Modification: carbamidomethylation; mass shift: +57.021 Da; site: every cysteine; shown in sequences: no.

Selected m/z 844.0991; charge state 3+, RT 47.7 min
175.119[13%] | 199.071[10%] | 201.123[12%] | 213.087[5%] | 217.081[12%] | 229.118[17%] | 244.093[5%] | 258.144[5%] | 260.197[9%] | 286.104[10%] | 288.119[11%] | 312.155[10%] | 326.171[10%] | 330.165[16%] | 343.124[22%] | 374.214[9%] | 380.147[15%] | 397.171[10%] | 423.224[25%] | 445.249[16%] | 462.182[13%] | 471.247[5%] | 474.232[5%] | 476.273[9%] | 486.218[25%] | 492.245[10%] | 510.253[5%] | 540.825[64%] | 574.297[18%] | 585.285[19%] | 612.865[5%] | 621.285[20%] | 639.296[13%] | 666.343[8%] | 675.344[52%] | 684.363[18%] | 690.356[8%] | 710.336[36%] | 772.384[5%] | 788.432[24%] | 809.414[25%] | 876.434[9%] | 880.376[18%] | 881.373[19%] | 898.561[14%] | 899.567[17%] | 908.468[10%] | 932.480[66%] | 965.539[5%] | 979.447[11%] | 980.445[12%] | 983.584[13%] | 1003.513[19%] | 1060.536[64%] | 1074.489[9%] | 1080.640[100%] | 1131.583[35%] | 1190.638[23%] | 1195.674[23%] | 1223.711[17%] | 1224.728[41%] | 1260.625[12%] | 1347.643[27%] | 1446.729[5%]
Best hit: QLPTSEAVVSAVSEAGASGITEAQAR at M+1
Estimated probability: 90%
Competing matches: none in contention
Modified residues: none | Matched intensity: 44% | Protein: SUN domain-containing protein 1 (SUN1, O94901) | Location: 571-596 | Protein's organism: Homo sapiens | Order not shown by the fragments: Q1-A11, Q24-A25
Peak labels:
175.119 → y1
258.144 → internal VSA
288.119 → internal SEA
374.214 → y3
423.224 → y8++
445.249 → y4
486.218 → internal PTSEA
510.253 → b5-NH3
574.297 → y5
585.285 → internal PTSEAV
639.296 → b6-NH3
675.344 → y6
710.336 → b7-NH3
788.432 → y7
809.414 → b8-NH3
908.468 → b9-NH3
932.480 → y9
1003.513 → y10
1060.536 → y11
1131.583 → y12
1260.625 → y13
1347.643 → y14
1446.729 → y15
Probable co-eluting peptide: DLTYDPPTLLELAAR (2+, m/z 844.45): b2 229.118, b3 330.165, y9 983.584, y10 1080.640, y11 1195.674

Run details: Sampled organism(s): Homo sapiens. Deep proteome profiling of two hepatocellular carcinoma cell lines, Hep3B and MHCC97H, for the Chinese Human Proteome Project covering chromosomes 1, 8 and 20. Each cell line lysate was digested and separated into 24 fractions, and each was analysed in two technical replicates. Recorded for this sample: run type: fraction series; strain: MHCC97H; material: cells; health: hepatocellular carcinoma; method: Q Exactive, data-dependent LC-MS/MS; fraction: fraction 8. The experiment used HCD for fragmentation.